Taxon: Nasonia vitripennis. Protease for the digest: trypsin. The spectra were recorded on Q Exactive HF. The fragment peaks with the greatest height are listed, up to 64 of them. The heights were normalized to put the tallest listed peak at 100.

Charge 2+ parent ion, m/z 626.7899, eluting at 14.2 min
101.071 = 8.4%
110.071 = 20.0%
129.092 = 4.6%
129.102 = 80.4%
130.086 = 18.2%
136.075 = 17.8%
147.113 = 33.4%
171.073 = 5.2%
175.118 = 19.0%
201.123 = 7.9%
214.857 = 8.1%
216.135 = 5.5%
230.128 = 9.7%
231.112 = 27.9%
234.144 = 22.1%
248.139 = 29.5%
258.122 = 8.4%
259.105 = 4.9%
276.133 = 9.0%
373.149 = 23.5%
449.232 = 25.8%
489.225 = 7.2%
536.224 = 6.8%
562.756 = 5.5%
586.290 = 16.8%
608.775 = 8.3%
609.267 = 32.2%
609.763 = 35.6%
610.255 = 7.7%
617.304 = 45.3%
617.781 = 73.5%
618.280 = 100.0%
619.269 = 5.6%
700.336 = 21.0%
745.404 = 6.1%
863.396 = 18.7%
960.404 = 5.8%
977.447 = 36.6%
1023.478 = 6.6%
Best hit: QFNYNHGGTSK
Estimated probability: 0.99
Other possibilities: nothing close
Elemental formula: C54H77N17O18
Theoretical neutral mass: 1251.5632 Da
Backbone bonds with an ion: 8 of 10
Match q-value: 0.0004
Precursor neutral mass: 1251.565 Da
Stretches of unproven order: G7-T9
Fragment annotation:
101.071	a1
110.071	immonium H
129.102	y1-H2O
130.086	y1-NH3
136.075	immonium Y
147.113	y1
216.135	y2-H2O
234.144	y2
248.139	a2
258.122	b2-H2O
259.105	b2-NH3
276.133	b2
373.149	b3-NH3
449.232	y5
489.225	y9^2
562.756	y10^2
586.290	y6
617.781	p-H2O^2
618.280	p-NH3^2
700.336	y7
863.396	y8
960.404	y9-NH3
977.447	y9